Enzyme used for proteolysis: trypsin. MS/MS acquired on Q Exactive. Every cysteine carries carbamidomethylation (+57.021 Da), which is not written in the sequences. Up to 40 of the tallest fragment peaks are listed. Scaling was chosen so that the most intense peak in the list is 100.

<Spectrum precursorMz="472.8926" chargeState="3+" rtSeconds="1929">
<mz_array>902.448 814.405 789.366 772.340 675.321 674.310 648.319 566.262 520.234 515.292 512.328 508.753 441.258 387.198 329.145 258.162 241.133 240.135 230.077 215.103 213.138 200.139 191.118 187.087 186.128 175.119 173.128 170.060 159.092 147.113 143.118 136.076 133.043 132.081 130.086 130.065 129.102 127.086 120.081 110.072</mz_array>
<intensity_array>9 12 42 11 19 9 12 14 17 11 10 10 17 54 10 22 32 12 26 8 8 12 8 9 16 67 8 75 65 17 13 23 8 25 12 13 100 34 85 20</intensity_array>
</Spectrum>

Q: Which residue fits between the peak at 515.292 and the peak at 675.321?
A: The gap amounts to 160.029; the matching residue is cysteine (C) with carbamidomethylation at residue mass 160.031.

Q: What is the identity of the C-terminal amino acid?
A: Arginine, R.

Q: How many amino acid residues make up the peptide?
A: 11 residues in total.

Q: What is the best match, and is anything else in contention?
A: WVDNINCKPDR
ID confidence: high

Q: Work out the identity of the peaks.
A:
y1 175.119
imm W 159.092
y3 387.198
y6 789.366
a2 258.162
y5 675.321
y9 2+ 566.262
y6-NH3 772.340
y4 515.292
int(VDN) 329.145
y8 2+ 508.753
y7 902.448
imm C(cam) 133.043

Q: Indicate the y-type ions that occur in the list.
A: y1, y3, y4, y5, y6, y7, y8 and y9.

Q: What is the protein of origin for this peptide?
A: Metalloendopeptidase (DPMN_149958, A0A9D4FCS7), residues 1146 to 1156; the same sequence is also encoded elsewhere (other genes: 1).

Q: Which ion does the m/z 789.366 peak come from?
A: The peak at m/z 789.366 is the ion y6, which here means the last 6 residues (NCKPDR), charge 1+.

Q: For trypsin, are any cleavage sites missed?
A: There are none.